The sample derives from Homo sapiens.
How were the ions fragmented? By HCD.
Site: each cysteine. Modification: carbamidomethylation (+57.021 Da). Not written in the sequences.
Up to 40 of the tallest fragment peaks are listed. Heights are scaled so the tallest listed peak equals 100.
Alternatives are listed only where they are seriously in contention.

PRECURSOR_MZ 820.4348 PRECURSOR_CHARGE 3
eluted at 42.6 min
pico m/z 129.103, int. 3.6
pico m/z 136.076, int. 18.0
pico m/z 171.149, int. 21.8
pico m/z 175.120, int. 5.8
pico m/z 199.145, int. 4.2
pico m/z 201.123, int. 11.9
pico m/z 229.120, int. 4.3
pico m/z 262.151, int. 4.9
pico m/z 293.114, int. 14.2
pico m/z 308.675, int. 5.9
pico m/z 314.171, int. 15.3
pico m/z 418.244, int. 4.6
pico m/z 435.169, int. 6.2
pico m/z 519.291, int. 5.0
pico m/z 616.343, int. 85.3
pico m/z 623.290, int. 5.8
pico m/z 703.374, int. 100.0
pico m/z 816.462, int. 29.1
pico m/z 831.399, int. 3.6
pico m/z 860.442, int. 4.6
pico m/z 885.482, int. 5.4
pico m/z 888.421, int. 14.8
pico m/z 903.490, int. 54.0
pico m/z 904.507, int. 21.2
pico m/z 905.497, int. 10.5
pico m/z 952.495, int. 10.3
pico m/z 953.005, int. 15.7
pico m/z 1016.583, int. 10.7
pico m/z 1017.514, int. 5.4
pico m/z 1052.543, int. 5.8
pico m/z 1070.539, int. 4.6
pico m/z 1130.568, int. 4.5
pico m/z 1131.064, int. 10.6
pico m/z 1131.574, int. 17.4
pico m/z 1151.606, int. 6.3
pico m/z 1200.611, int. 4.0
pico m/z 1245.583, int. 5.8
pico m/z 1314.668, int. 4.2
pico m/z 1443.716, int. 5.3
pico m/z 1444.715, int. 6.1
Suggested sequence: EPRVIDREGVYEISLSPTGVSR
Estimated probability: 99%
Not ruled out: -
Modifications: none | Theoretical neutral mass: 2458.2816 Da | Precursor mass error: +0.4 ppm | Intensity explained: 67% | From protein: Alpha-ketoglutarate-dependent dioxygenase alkB homolog 3 (ALKBH3, Q96Q83) | Neutral mass: 2458.283 Da
Peak labels: imm(Y) = 136.076, y1 = 175.120, internal-IS = 201.123, internal-ID = 229.120, y2 = 262.151, internal-YE = 293.114, y6²⁺ = 308.675, y4 = 418.244, y5 = 519.291, y6 = 616.343, y7 = 703.374, y8 = 816.462, y9-H2O = 885.482, y9 = 903.490, y10 = 1016.583, b9 = 1052.543, b10 = 1151.606, b11 = 1314.668, b12 = 1443.716, b12+i = 1444.715